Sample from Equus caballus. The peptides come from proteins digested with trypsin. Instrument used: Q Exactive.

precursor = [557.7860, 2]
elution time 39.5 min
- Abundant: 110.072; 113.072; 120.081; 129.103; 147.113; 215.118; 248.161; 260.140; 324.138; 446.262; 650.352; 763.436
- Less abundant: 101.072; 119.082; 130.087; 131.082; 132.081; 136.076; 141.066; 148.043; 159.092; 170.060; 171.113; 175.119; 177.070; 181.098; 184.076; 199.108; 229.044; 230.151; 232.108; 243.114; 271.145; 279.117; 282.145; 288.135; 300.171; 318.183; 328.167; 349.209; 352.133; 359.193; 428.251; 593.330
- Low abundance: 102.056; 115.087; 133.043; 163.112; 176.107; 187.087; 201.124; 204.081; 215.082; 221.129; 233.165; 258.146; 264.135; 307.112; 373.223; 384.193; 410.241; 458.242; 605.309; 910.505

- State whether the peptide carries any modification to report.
  Yes, namely carbamidomethylation on the N-terminus and oxidation on M1.

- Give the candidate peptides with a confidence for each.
  1) [Carbamidomethyl]-M[Oxidation]FLGFPTTK: strong, 90%

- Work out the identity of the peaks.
  * 120.081 = F immonium
* 446.262 = y4
* 324.138 = a2
* 129.103 = y1-H2O
* 248.161 = y2
* 650.352 = y6
* 215.118 = y4-NH3++
* 147.113 = y1
* 763.436 = y7
* 130.087 = y1-NH3
* 428.251 = y4-H2O
* 230.151 = y2-H2O
* 352.133 = b2
* 349.209 = y3
* 177.070 = a1
* 171.113 = int LG
* 181.098 = int PT-H2O
* 199.108 = int PT
* 288.135 = b2-CH4SO
* 593.330 = y5
* 318.183 = int FLG
* 910.505 = y8
* 605.309 = b5-CH4SO
* 458.242 = b4-CH4SO

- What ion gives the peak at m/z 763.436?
  m/z 763.436 is labelled y7, which refers to the last 7 residues (LGFPTTK), charge 1+.